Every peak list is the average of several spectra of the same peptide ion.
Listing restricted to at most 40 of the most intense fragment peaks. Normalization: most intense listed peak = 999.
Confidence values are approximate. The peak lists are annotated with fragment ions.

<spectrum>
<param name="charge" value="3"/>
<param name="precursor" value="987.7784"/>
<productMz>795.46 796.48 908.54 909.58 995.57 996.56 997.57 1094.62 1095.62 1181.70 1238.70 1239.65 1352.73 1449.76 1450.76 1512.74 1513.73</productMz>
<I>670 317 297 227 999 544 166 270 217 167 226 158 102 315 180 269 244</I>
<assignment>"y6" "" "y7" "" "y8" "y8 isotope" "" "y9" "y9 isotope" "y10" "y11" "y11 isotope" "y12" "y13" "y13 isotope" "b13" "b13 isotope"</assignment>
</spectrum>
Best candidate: FASVDM[Oxidation]ELHTSYDPNGSVSIYDVDQR
Match confidence: 90%
Mods: oxidation on M6
Formula: C127H189N33O47S
Bonds covered: 8 of 25

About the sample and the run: Sample source (organism): Zea mays. Ion dissociation was performed by HCD. The fragment scans are low resolution (about ±0.5 m/z).